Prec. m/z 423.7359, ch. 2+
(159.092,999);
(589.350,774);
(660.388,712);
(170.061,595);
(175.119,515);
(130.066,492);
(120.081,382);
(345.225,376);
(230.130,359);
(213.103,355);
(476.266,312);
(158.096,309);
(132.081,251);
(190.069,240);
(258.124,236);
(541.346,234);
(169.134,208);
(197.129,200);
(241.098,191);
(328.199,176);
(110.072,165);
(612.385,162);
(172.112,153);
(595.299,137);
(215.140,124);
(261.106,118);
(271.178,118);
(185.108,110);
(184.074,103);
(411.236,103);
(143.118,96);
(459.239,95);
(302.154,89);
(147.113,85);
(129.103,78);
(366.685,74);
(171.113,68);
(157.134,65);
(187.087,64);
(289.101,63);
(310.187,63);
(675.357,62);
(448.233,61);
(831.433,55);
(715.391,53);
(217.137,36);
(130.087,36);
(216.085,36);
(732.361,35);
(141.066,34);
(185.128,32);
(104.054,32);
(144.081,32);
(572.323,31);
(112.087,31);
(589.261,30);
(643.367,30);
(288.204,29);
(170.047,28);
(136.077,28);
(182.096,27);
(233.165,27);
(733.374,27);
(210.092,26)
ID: WALMGLR
Reliability: very high, 99%
Alternatives: none in contention
Elemental formula: C39H63N11O8S
Error: -1.1 ppm
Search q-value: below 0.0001
Organism: Neurospora crassa
Neutral mass: 845.457 Da
Stretches of unproven order: none
Peak identities:
(159.092,999) <immonium W>;
(589.350,774) <y5>;
(660.388,712) <y6>;
(170.061,595) <none>;
(175.119,515) <y1>;
(130.066,492) <none>;
(120.081,382) <none>;
(345.225,376) <y3>;
(230.130,359) <a2>;
(213.103,355) <none>;
(476.266,312) <y4>;
(158.096,309) <none>;
(132.081,251) <none>;
(190.069,240) <none>;
(258.124,236) <b2>;
(541.346,234) <none>;
(169.134,208) <none>;
(197.129,200) <none>;
(241.098,191) <none>;
(328.199,176) <y3-17>;
(110.072,165) <none>;
(612.385,162) <none>;
(172.112,153) <none>;
(595.299,137) <none>;
(215.140,124) <none>;
(261.106,118) <none>;
(271.178,118) <y2-17>;
(185.108,110) <none>;
(184.074,103) <none>;
(411.236,103) <none>;
(143.118,96) <internal GL-28>;
(459.239,95) <y4-17>;
(302.154,89) <internal LMG>;
(147.113,85) <none>;
(129.103,78) <none>;
(366.685,74) <none>;
(171.113,68) <internal GL>;
(157.134,65) <internal AL-28>;
(187.087,64) <none>;
(289.101,63) <none>;
(310.187,63) <none>;
(675.357,62) <none>;
(448.233,61) <none>;
(831.433,55) <none>;
(715.391,53) <none>;
(217.137,36) <none>;
(130.087,36) <none>;
(216.085,36) <none>;
(732.361,35) <none>;
(141.066,34) <none>;
(185.128,32) <internal AL>;
(104.054,32) <immonium M>;
(144.081,32) <none>;
(572.323,31) <y5-17>;
(112.087,31) <immonium R-17>;
(589.261,30) <none>;
(643.367,30) <y6-17>;
(288.204,29) <y2>;
(170.047,28) <none>;
(136.077,28) <none>;
(182.096,27) <none>;
(233.165,27) <none>;
(733.374,27) <none>;
(210.092,26) <none>

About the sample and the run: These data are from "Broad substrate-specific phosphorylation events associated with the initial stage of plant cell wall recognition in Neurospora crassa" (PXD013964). The origin of the sample is Neurospora crassa. Sample conditions: strain: FGSC 2489; genotype: wild type; medium: Vogel's salts, pre-grown on 2% sucrose; treatment: cellobiose; dose: 0.5%; time: 2 minute. Digested with trypsin. The experiment used Q Exactive as its mass spectrometer.